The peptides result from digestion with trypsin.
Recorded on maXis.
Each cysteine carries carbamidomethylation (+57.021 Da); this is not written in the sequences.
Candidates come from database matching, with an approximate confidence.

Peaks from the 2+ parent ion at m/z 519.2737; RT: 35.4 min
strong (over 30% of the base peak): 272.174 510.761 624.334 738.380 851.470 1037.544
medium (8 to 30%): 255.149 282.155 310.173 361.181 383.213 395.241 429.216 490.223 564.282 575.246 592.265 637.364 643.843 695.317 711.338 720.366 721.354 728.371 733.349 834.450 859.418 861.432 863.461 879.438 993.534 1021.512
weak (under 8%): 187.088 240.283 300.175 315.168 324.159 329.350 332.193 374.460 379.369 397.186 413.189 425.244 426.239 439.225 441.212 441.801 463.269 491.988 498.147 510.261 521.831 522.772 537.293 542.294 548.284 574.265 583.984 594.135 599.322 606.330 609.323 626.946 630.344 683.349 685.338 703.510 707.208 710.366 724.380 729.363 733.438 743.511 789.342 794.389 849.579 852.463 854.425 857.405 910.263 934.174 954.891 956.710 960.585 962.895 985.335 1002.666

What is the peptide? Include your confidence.
WLNGKEYK, probability 0.95

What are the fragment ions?
738.38 -> y6; 1037.54 -> precursor; 510.76 -> precursor-NH3²⁺; 851.47 -> y7; 272.17 -> a2; 624.33 -> y5; 310.17 -> y2; 721.35 -> y6-NH3; 711.34 -> b6-NH3; 361.18 -> y6-NH3²⁺; 834.45 -> y7-NH3; 728.37 -> b6; 720.37 -> y6-H2O; 282.16 -> b2-H2O; 599.32 -> b5; 300.18 -> b2; 439.23 -> y3; 710.37 -> b6-H2O; 397.19 -> b3-NH3; 510.26 -> precursor-H2O²⁺; 426.24 -> y7²⁺; 606.33 -> y5-H2O; 315.17 -> internal-GKE

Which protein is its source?
Immunoglobulin gamma-1 heavy chain (P0DOX5), residues 315 to 322 (shared; other genes: 4).